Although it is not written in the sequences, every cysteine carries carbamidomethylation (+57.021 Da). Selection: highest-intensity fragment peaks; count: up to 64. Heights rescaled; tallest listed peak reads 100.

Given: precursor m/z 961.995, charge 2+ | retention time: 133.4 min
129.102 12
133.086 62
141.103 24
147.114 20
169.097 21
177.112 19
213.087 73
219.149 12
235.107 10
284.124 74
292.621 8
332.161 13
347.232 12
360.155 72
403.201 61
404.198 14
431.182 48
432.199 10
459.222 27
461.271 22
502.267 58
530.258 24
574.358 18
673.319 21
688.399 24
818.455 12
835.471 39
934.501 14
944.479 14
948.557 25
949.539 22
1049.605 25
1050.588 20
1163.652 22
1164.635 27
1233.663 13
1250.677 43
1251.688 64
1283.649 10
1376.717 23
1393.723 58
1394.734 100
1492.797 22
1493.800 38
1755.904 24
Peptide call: APDFVE[Methyl]SNTIFNLNTVK (90%)
Modified residues: methylation on E6
Formula: C87H135N21O28
Theoretical neutral mass: 1921.9785 Da
Share of listed intensity explained: 59%
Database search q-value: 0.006
Precursor neutral mass: 1921.975 Da
Peak labels: 147.114 = y1, 347.232 = y3, 461.271 = y4, 574.358 = y5, 688.399 = y6, 835.471 = y7, 948.557 = y8, 1049.605 = y9, 1163.652 = y10, 1250.677 = y11, 1393.723 = y12, 1492.797 = y13, 169.097 = b2, 284.124 = b3, 530.258 = b5, 673.319 = b6, 129.102 = y1-H2O, 818.455 = y7-NH3, 1233.663 = y11-NH3, 1376.717 = y12-NH3, 141.103 = a2, 502.267 = a5, 360.155 = int(PDF), 459.222 = int(PDFV), 1251.688 = y11+i, 1493.800 = y13+i

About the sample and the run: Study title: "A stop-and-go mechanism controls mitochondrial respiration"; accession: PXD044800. Taxon: Saccharomyces cerevisiae. The sample: material: mitochondria. Protein cleavage by trypsin. The peptides were measured on Orbitrap Exploris 480.